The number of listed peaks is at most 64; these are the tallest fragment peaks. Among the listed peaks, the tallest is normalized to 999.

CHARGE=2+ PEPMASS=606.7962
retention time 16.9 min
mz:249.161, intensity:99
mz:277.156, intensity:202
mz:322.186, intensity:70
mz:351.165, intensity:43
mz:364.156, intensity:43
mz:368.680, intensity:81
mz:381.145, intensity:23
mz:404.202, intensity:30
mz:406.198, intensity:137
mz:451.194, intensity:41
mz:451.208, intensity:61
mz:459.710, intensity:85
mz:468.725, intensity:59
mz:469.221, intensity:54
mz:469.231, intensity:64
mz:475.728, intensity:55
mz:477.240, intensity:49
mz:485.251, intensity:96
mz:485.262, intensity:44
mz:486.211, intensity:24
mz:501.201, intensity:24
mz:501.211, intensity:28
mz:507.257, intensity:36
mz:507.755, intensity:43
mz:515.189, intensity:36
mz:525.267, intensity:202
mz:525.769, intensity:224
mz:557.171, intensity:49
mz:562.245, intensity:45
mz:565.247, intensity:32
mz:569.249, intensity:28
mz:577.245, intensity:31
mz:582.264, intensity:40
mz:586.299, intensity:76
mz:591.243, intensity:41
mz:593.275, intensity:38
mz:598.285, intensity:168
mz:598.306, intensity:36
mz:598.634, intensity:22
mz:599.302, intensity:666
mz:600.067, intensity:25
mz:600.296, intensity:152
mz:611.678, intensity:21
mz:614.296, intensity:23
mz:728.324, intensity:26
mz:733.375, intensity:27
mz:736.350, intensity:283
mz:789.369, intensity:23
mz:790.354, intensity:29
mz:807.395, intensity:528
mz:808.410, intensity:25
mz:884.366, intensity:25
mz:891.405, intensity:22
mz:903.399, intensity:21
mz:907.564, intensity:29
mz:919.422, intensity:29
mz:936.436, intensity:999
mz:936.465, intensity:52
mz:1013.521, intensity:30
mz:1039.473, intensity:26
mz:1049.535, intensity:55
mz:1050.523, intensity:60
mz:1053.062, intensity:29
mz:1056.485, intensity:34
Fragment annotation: 249.161 [a2] | 277.156 [b2] | 322.186 [y2] | 368.680 [y5++] | 404.202 [y6++] | 406.198 [b3] | 459.710 [y7-H2O++] | 468.725 [y7++] | 469.231 [y7++ M+1] | 477.240 [b4] | 485.251 [y3] | 486.211 [int(AHNY)] | 525.267 [y8++] | 525.769 [y8++ M+1] | 562.245 [int(HNYF)] | 582.264 [y4-NH3] | 586.299 [a5] | 598.285 [precursor-NH3++] | 599.302 [y4] | 614.296 [b5] | 728.324 [b6] | 736.350 [y5] | 790.354 [y6-NH3] | 807.395 [y6] | 891.405 [b7] | 919.422 [y7-NH3] | 936.436 [y7] | 1049.535 [y8]
Sequence: YLEAHNYFR
ID confidence: 0.99
Modified residues: none; Molecular formula: C57H77N15O15; Theoretical neutral mass: 1211.5724 Da; Measured neutral mass: 1211.578 Da

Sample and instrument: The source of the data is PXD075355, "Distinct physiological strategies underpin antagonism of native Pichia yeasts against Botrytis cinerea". Species in the dataset: Pichia kudriavzevii and Pichia kluyveri. Tryptic peptides (200 ng) separated on nanoElute C18 column with 20-min gradient; timsTOF Pro 2, DDA-PASEF, m/z 100–1700, label-free; identification with PEAKS. Recorded for this sample: material: cells from culture; treatment: mono-culture. Cleavage enzyme: trypsin. Run on timsTOF Pro.